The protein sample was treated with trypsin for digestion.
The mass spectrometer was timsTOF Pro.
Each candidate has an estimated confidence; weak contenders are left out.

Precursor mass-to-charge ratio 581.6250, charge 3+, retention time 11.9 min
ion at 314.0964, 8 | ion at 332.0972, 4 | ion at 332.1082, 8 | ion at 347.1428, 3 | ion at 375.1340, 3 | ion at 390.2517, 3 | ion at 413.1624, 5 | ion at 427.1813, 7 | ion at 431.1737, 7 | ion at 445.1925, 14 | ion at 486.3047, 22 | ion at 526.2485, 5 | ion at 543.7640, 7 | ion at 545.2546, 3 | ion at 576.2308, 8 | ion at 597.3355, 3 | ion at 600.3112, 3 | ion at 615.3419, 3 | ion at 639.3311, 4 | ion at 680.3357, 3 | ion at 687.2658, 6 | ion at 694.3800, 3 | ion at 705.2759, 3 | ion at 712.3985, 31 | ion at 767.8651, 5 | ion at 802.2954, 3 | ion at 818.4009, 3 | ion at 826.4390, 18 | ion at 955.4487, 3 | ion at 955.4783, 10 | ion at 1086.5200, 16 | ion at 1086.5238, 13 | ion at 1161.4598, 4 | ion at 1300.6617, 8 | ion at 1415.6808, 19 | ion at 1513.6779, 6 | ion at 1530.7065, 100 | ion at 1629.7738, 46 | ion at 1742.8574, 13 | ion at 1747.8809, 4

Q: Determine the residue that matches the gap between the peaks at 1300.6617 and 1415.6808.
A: Measured gap 115.0191 versus residue mass 115.0269: a match to aspartate (D).

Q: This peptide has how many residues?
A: It has 15 residues.

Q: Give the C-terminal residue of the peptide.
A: Lysine, symbol K.

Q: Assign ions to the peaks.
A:
mz,ion
486.30,y4
615.34,y5 +E
712.40,y6 +P
826.44,y7 +N
955.48,y8 +E
1086.52,y9 +M
543.76,y9^2+
600.31,y10^2+ +I
1300.66,y11 +T
1415.68,y12 +D
1530.71,y13 +D
1629.77,y14 +V
597.34,y5-H2O
694.38,y6-H2O
1513.68,y13-NH3
526.25,b5-H2O
639.33,b6-H2O
1742.86,precursor
314.10,internal DDT-H2O
332.11,internal DDT
375.13,internal MEN
431.17,internal VDDT
445.19,internal DDTI

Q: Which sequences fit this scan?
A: IVDDTIMENPEPNKK (prob. 0.99)

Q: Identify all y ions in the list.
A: y4, y5, y6, y7, y8, y9, y10, y11, y12, y13 and y14.

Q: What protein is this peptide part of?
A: Cohesin subunit SCC3 (IRR1, P40541), residues 1058 to 1072.

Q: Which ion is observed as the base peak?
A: The peak at m/z 1530.7065 comes from y13, that is, the last 13 residues (DDTIMENPEPNKK), charge 1+.

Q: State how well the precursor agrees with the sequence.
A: Theory gives m/z 581.6258; the error is then -1.4 ppm.